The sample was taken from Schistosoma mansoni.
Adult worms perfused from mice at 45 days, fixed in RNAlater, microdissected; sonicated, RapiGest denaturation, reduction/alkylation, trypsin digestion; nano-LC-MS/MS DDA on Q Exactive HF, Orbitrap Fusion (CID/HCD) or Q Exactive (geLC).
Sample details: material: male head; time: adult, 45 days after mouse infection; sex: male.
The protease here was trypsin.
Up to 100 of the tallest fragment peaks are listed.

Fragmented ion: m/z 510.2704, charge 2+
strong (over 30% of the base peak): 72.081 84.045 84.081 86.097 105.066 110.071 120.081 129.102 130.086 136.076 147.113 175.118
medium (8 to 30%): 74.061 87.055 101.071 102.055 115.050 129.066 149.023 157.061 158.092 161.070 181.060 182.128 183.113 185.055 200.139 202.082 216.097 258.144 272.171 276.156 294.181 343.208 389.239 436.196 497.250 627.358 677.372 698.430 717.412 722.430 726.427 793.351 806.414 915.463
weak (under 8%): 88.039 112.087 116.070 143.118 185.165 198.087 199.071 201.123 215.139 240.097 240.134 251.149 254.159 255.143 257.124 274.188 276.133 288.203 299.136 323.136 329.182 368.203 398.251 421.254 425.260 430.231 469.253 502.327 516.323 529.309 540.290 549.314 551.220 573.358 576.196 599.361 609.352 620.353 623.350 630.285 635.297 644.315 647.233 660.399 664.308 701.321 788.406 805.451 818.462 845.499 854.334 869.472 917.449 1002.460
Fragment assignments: 86.10 is immonium L/I; 129.10 is y(1)-H2O; 84.08 is immonium K-NH3; 147.11 is y(1); 130.09 is y(1)-NH3; 84.05 is immonium E-H2O; 216.10 is int(GSA); 202.08 is b(2); 102.06 is immonium E; 258.14 is y(2)-H2O; 389.24 is y(3); 74.06 is immonium T; 185.06 is b(2)-NH3; 717.41 is y(7); 87.06 is immonium N; 276.16 is y(2); 198.09 is int(GSA-H2O); 818.46 is y(8); 502.33 is y(4); 573.36 is y(5); 660.40 is y(6); 329.18 is int(GSAL)
Peptide call: SNTGSALLEK
Confidence in the match: 0.99
Theoretical neutral mass: 1018.5295 Da; Explained intensity: 36%; Bond coverage: 8 of 9; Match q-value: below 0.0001